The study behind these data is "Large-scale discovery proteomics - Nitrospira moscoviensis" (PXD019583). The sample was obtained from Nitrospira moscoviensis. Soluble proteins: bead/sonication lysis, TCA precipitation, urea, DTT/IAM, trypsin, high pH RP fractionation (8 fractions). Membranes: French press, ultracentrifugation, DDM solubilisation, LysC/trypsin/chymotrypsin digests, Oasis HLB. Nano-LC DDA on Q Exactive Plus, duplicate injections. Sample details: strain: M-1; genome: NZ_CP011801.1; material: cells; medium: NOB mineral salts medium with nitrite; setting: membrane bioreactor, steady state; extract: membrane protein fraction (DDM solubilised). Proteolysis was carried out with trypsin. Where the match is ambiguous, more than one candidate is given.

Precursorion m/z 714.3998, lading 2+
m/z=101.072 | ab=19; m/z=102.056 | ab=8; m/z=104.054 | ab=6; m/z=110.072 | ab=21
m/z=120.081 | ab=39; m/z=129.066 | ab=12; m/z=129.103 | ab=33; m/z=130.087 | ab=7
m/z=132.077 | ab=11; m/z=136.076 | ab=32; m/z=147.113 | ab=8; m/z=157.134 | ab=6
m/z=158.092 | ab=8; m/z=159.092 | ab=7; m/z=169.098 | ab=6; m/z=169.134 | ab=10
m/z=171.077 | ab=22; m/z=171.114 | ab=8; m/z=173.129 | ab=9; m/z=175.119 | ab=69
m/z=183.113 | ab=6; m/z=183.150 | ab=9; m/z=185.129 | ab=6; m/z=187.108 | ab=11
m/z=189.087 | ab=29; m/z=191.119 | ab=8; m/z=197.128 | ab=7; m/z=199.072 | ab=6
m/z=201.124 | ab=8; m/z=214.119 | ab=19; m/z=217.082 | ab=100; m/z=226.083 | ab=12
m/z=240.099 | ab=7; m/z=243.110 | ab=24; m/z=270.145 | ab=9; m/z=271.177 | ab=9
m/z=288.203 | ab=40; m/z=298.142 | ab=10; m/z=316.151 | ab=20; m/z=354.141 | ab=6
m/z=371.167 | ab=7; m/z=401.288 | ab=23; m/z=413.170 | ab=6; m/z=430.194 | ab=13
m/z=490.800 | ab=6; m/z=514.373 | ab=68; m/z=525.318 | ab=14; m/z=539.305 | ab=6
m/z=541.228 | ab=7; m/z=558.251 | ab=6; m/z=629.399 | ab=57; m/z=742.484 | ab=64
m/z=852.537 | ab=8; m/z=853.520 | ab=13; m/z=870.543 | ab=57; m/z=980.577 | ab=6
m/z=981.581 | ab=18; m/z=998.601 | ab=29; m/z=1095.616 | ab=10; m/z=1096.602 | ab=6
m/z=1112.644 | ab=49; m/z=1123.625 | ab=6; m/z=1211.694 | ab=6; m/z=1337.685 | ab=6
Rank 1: TDVNQQLDLILR (prob. 0.99)
Modified residues: none | Elemental formula: C61H106N18O21 | Precursor mass error: +4.9 ppm | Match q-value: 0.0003 | Protein: Tyrosine--tRNA ligase (tyrS, A0A0K2GCB0) | Residues: 2-13 | Organism: Nitrospira moscoviensis | Measured neutral mass: 1426.785 Da
Ion assignments:
217.082 b2
175.119 y1
514.373 y4
742.484 y6
629.399 y5
870.543 y7
1112.644 y9
288.203 y2
189.087 a2
998.601 y8
243.110 int NQ
401.288 y3
316.151 b3
101.072 imm. Q
214.119 int VN
981.581 y8-NH3
853.520 y7-NH3
430.194 b4
1095.616 y9-NH3
298.142 b3-H2O
271.177 y2-NH3
852.537 y7-H2O
158.092 y1-NH3
541.228 b5-NH3
371.167 int NQQ
558.251 b5
413.170 b4-NH3
490.800 y8-H2O²⁺
199.072 b2-H2O